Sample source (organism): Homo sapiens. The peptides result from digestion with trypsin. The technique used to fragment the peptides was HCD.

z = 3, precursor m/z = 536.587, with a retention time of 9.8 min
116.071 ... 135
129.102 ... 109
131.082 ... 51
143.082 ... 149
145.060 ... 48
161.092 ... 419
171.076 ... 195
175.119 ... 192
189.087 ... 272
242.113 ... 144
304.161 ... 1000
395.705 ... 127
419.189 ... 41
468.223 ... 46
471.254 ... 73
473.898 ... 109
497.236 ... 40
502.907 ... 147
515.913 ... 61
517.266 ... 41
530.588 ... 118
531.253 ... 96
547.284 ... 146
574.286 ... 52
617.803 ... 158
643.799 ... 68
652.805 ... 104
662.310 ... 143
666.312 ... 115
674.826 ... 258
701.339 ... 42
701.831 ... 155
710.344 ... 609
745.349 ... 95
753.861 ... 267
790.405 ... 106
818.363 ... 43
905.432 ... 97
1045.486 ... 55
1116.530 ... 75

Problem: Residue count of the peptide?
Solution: 14 amino acid residues.

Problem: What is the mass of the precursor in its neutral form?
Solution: 1606.739 Da, from (m/z − 1.00728) × 3.

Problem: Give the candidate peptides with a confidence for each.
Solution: {"TSANSNKDKDKDER": "highly likely"}

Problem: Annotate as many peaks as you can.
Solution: a2 (161.092) | b2-H2O (171.076) | y1 (175.119) | b2 (189.087) | b3-H2O (242.113) | y2 (304.161) | y6++ (395.705) | y3 (419.189) | y12+++ (473.898) | y13+++ (502.907) | y8++ (517.266) | p-H2O+++ (530.588) | y4 (547.284) | y9++ (574.286) | y10++ (617.803) | b12-H2O++ (643.799) | b12++ (652.805) | y5 (662.310) | y11-NH3++ (666.312) | y11++ (674.826) | y12-H2O++ (701.339) | y12-NH3++ (701.831) | y12++ (710.344) | y13-NH3++ (745.349) | y13++ (753.861) | y6 (790.405) | b8 (818.363) | y7 (905.432)